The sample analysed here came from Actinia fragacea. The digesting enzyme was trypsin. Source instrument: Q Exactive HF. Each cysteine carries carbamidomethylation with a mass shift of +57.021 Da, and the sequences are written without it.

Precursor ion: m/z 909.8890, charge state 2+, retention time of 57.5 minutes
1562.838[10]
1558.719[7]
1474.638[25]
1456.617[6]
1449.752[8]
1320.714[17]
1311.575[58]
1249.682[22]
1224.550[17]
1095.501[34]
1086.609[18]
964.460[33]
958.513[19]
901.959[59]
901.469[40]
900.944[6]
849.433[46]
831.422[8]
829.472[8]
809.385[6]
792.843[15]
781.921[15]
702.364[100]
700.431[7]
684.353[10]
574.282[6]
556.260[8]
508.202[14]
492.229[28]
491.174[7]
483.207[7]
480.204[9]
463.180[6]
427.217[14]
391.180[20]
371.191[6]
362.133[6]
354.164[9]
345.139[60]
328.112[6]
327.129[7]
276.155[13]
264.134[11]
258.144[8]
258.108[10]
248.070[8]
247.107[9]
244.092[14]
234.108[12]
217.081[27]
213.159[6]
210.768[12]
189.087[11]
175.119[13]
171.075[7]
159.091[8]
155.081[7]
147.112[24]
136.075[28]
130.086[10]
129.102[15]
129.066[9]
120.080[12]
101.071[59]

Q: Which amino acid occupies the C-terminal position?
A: That is lysine (K).

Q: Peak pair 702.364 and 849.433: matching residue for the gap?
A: gap=147.069; residue=phenylalanine (F); residue mass=147.068

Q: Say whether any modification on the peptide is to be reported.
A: No modification to report.

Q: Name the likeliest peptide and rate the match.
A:
* TDQYSEMDFPLTDEK (0.99)

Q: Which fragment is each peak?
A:
y1+ 147.112
y2+ 276.155
y3+ 391.180
y4+ 492.229
y6+ 702.364
y7+ 849.433
y8+ 964.460
y9+ 1095.501
y10+ 1224.550
y11+ 1311.575
y12+ 1474.638
b2+ 217.081
b3+ 345.139
b4+ 508.202
y1-H2O+ 129.102
y1-NH3+ 130.086
y2-H2O+ 258.144
y6-H2O+ 684.353
y7-H2O+ 831.422
y12-H2O+ 1456.617
y13-H2O++ 792.843
b3-H2O+ 327.129
b3-NH3+ 328.112
b4-NH3+ 491.174
a2+ 189.087
a4+ 480.204
DQ internal 244.092
PLTD internal 427.217
PLTDE internal 556.260
imm. Q 101.071
imm. F 120.080
imm. Y 136.075